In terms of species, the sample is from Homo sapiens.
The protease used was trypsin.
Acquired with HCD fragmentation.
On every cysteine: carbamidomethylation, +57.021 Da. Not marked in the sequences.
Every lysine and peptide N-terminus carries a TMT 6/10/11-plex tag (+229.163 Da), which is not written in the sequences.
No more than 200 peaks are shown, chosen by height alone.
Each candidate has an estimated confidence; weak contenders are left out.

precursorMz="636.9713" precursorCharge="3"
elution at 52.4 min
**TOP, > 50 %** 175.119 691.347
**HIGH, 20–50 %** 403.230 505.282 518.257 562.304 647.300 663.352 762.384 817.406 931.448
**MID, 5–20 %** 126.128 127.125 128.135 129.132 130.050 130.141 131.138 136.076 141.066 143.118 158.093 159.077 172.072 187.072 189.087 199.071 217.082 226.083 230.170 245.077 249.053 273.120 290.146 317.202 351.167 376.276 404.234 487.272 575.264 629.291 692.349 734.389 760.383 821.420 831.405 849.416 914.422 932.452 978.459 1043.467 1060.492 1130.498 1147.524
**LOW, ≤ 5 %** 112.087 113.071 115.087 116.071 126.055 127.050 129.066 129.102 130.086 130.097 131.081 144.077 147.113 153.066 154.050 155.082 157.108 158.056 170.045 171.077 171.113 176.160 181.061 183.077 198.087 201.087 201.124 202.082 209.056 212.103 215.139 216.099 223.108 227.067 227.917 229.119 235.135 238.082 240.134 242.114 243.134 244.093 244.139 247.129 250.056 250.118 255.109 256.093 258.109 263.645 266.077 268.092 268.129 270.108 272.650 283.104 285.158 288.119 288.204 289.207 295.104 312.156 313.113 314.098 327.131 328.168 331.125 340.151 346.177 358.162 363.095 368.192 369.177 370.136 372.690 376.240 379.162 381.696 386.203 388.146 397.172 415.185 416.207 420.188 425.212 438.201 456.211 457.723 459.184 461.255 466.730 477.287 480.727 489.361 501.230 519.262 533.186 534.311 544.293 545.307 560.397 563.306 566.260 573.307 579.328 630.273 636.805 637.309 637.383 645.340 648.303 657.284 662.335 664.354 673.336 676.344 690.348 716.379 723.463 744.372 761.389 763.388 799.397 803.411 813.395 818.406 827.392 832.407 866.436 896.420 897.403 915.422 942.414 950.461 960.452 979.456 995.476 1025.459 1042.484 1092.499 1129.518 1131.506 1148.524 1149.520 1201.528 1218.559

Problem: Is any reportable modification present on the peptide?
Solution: No modifications to list.

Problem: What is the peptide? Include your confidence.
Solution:
1) SSTGEASENGLEDIDR	confident

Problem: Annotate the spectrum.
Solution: 691.347 (b5) | 175.119 (y1) | 647.300 (y5) | 562.304 (b4) | 762.384 (b6) | 663.352 (a5) | 403.230 (y3) | 817.406 (y7) | 931.448 (y8) | 518.257 (y4) | 505.282 (b3) | 831.405 (b7-H2O) | 849.416 (b7) | 130.141 (reporter) | 914.422 (y8-NH3) | 760.383 (y6) | 404.234 (y3 M+1) | 230.170 (intact tag) | 217.082 (int(SE)) | 187.072 (int(GE)) | 127.125 (reporter) | 273.120 (y2-NH3) | 290.146 (y2) | 734.389 (a6) | 629.291 (y5-H2O) | 129.132 (reporter) | 199.071 (int(SE-H2O)) | 978.459 (b8) | 126.128 (reporter) | 189.087 (int(ST)) | 172.072 (int(NG)) | 131.138 (reporter) | 1147.524 (y10) | 1043.467 (y9-NH3) | 128.135 (reporter) | 317.202 (b1) | 692.349 (b5 M+1) | 1060.492 (y9) | 158.093 (y1-NH3) | 1130.498 (y10-NH3) | 226.083 (int(EN-H2O)) | 141.066 (int(TG-H2O)) | 143.118 (int(GL-CO)) | 245.077 (int(ED)) | 821.420 (a7) | 487.272 (b3-H2O) | 932.452 (y8 M+1) | 159.077 (int(TG)) | 477.287 (a3) | 1149.520 (b10) | 1042.484 (y9-H2O) | 171.077 (int(ST-H2O)) | 201.124 (int(DI-CO)) | 950.461 (a8) | 544.293 (b4-H2O) | 358.162 (int(LED)) | 744.372 (b6-H2O) | 673.336 (b5-H2O) | 534.311 (a4) | 171.113 (int(GL)) | 376.240 (a2) | 1092.499 (b9) | 270.108 (int(TGE-H2O)) | 229.119 (int(DI)) | 415.185 (int(GLED)) | 285.158 (int(NGL)) | 227.067 (int(ED-H2O)) | 763.388 (b6 M+1) | 960.452 (b8-H2O) | 112.087 (imm(R-NH3)) | 501.230 (y4-NH3) | 131.081 (int(TG-CO)) | 818.406 (y7 M+1) | 648.303 (y5 M+1) | 144.077 (int(NG-CO)) | 563.306 (b4 M+1) | 1131.506 (y10-NH3 M+1) | 331.125 (int(SEN)) | 761.389 (y6 M+1) | 244.093 (int(EN)) | 289.207 (a1) | 519.262 (y4 M+1) | 183.077 (int(EA-H2O)) | 386.203 (y3-NH3) | 664.354 (a5 M+1) | 630.273 (y5-NH3) | 201.087 (int(EA)) | 388.146 (int(SENG)) | 243.134 (int(LE)) | 215.139 (int(LE-CO)) | 915.422 (y8-NH3 M+1) | 1218.559 (y11) | 216.099 (int(EN-CO)) | 288.119 (int(TGE)) | 1129.518 (y10-H2O) | 832.407 (b7-H2O M+1) | 340.151 (int(LED-H2O)) | 799.397 (y7-H2O) | 1148.524 (y10 M+1) | 157.108 (y1-H2O) | 1201.528 (y11-NH3) | 258.109 (int(GEA)) | 313.113 (int(SEN-H2O)) | 979.456 (b8 M+1)

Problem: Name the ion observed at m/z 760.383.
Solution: mz=760.383; ion=y6; description=the last 6 residues (LEDIDR), charge 1+